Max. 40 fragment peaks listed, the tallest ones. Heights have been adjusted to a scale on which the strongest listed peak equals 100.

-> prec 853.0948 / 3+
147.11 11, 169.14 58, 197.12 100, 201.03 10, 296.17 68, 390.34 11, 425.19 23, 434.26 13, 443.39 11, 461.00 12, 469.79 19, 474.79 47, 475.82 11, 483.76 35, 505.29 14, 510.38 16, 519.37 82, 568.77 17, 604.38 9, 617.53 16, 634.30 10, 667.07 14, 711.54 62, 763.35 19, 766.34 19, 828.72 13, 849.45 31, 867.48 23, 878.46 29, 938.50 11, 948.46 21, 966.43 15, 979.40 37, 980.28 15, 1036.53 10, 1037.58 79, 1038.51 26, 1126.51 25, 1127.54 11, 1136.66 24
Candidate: IGEHETVTVAVPVVFTDEDESGVK [very high]
PTMs: none
Elemental formula: C112H177N27O41
Theoretical neutral mass: 2556.2595 Da
Mass error: +1.2 ppm
Matched intensity: 61%
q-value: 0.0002
Protein match: Large ribosomal subunit protein bL25 (rplY, A0ABU5LTZ3)
Residues: 93-116
Observed mass: 2556.263 Da
Annotated peaks: y1 (147.11), y4 (390.34), b8++ (434.26), b9++ (483.76), y5 (519.37), b11++ (568.77), b12++ (617.53), y6 (634.30), b13++ (667.07), y13++ (711.54), y7 (763.35), b7 (766.34), b8-H2O (849.45), b8 (867.48), y8 (878.46), a9 (938.50), b9-H2O (948.46), b9 (966.43), y9 (979.40), y9 iso1 (980.28), b10 (1037.58), b10 iso1 (1038.51), y10 (1126.51), y10 iso1 (1127.54), b11 (1136.66)

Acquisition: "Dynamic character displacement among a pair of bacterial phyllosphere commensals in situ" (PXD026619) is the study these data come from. The study covers Rhizobium sp. Leaf68 and Sphingomonas sp. Leaf257. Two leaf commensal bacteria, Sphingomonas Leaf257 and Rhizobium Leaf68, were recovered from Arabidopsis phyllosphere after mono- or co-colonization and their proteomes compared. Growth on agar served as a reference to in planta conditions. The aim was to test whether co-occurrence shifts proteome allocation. Cell pellets lysed in urea with sonication, reduced, alkylated, trypsin digested, C18 desalted; analysed by nanoUPLC on Orbitrap Fusion Tribrid, 3% ACN/0.1% FA resolubilization. Peptides were generated by digestion with trypsin. Tandem mass spectra were obtained on Orbitrap Fusion by means of HCD fragmentation. Fragment masses are of low resolution, good to about 0.5 m/z.